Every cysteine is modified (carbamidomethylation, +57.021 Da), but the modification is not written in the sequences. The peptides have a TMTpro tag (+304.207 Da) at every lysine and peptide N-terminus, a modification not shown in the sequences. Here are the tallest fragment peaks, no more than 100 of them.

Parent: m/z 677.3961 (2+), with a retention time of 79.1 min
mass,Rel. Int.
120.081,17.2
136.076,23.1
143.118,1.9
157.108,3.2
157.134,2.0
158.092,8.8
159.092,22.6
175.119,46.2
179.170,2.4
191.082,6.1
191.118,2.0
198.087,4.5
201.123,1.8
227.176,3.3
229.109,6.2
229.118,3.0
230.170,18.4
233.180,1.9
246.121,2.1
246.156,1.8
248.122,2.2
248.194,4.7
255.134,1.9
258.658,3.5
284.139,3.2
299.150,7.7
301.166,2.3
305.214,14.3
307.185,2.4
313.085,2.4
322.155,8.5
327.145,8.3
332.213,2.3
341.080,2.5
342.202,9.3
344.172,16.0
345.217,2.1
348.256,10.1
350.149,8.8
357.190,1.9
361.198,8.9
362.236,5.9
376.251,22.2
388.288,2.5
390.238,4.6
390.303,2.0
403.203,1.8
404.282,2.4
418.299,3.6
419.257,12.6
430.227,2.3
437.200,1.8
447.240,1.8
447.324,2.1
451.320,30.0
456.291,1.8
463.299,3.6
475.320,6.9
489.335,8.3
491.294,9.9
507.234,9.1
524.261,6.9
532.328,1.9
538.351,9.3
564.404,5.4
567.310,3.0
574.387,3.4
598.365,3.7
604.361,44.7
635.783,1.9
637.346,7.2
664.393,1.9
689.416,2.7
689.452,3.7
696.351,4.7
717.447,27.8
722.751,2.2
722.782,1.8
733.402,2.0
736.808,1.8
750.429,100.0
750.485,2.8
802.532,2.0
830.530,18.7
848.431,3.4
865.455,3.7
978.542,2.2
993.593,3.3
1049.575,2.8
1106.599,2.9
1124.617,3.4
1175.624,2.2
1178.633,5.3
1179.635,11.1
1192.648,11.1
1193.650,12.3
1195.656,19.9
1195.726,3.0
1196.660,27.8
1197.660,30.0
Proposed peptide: AIDLLYWR
Certainty: 99%
Alternative assignments: none in contention
Mass error: -0.0 ppm
Share of listed intensity explained: 54%
Bond coverage: 7 of 7
Neutral mass: 1352.778 Da
Matched peaks: 175.119 [y1+], 361.198 [y2+], 524.261 [y3+], 637.346 [y4+], 750.429 [y5+], 865.455 [y6+], 978.542 [y7+], 376.251 [b1+], 489.335 [b2+], 604.361 [b3+], 717.447 [b4+], 830.530 [b5+], 993.593 [b6+], 157.108 [y1-H2O+], 158.092 [y1-NH3+], 344.172 [y2-NH3+], 507.234 [y3-NH3+], 733.402 [y5-NH3+], 848.431 [y6-NH3+], 348.256 [a1+], 689.452 [a4+], 802.532 [a5+], 201.123 [int ID-CO], 227.176 [int LL], 229.118 [int ID], 322.155 [int YW-CO], 342.202 [int IDL], 350.149 [int YW], 390.238 [int LLY], 136.076 [imm. Y], 159.092 [imm. W], 305.214 [intact tag]

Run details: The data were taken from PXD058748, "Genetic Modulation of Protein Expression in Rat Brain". Material from Rattus norvegicus was analysed. The sample: material: whole brain. Enzymatic digestion was performed using trypsin. Tandem mass spectra were obtained on Orbitrap Fusion by means of HCD fragmentation.